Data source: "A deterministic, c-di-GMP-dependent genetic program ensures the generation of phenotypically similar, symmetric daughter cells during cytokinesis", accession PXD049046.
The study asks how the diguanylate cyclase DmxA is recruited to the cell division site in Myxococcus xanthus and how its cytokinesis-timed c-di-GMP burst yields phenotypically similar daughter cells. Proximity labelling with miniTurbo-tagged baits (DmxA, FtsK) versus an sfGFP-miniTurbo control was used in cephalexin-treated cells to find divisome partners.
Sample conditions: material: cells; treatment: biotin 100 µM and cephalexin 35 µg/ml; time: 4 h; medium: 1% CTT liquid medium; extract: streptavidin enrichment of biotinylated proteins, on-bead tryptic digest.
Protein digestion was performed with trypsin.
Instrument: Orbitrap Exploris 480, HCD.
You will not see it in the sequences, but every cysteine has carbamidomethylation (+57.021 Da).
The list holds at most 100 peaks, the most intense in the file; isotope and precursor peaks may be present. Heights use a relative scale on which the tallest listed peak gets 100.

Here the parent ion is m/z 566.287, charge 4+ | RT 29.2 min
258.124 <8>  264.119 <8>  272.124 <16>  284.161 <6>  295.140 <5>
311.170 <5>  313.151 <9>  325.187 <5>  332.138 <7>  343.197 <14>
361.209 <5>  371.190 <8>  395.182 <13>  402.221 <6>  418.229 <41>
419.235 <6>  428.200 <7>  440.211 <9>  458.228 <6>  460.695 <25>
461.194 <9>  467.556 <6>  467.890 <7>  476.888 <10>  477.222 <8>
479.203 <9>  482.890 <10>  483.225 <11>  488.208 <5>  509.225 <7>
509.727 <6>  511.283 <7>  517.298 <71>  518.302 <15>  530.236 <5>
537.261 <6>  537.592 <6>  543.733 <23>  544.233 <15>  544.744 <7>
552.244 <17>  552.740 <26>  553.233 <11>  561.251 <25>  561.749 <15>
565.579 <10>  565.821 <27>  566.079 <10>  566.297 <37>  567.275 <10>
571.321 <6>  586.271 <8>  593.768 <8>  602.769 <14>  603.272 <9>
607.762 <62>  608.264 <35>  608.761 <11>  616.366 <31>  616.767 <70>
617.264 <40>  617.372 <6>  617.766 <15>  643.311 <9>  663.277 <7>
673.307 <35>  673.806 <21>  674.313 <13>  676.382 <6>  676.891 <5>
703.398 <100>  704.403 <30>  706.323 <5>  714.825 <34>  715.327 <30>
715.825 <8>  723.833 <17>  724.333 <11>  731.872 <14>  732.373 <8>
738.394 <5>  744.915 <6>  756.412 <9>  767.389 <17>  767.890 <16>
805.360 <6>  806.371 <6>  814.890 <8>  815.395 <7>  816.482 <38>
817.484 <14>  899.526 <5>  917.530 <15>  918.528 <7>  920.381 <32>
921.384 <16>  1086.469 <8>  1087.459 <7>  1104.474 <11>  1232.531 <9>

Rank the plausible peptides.
AWHAAHMDPSQLTLSVVGDVK, probability 99%

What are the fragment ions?
361.209 (y3) | 418.229 (y4) | 517.298 (y5) | 616.366 (y6) | 703.398 (y7) | 816.482 (y8) | 917.530 (y9) | 258.124 (b2) | 395.182 (b3) | 537.261 (b5) | 805.360 (b7) | 920.381 (b8) | 460.695 (b8++) | 509.225 (b9++) | 1104.474 (b10) | 552.740 (b10++) | 1232.531 (b11) | 616.767 (b11++) | 673.307 (b12++) | 723.833 (b13++) | 482.890 (b13+++) | 343.197 (y3-H2O) | 899.526 (y9-H2O) | 571.321 (y11-NH3++) | 1086.469 (b10-H2O) | 543.733 (b10-H2O++) | 607.762 (b11-H2O++) | 714.825 (b13-H2O++) | 814.890 (b15-H2O++) | 272.124 (int VGD) | 295.140 (int PSQ-H2O) | 313.151 (int PSQ) | 371.190 (int VVGD) | 419.235 (y4 isotope) | 461.194 (b8++ isotope) | 483.225 (b13+++ isotope) | 509.727 (b9++ isotope) | 518.302 (y5 isotope) | 544.233 (b10-H2O++ isotope) | 608.264 (b11-H2O++ isotope) | 608.761 (b11-H2O++ 2nd isotope) | 617.264 (b11++ isotope) | 617.372 (y6 isotope) | 617.766 (b11++ 2nd isotope) | 673.806 (b12++ isotope) | 674.313 (b12++ 2nd isotope) | 704.403 (y7 isotope) | 715.327 (b13-H2O++ isotope) | 715.825 (b13-H2O++ 2nd isotope) | 724.333 (b13++ isotope) | 806.371 (b7 isotope) | 815.395 (b15-H2O++ isotope) | 817.484 (y8 isotope) | 918.528 (y9 isotope) | 921.384 (b8 isotope)

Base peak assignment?
The ion at m/z 703.398 is y7, corresponding to the last 7 residues (SVVGDVK), charge 1+.

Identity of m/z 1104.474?
m/z 1104.474 is due to b10, that is, the first 10 residues (AWHAAHMDPS), charge 1+.

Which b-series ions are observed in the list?
b2, b3, b5, b7, b8, b9, b10, b11, b12 and b13.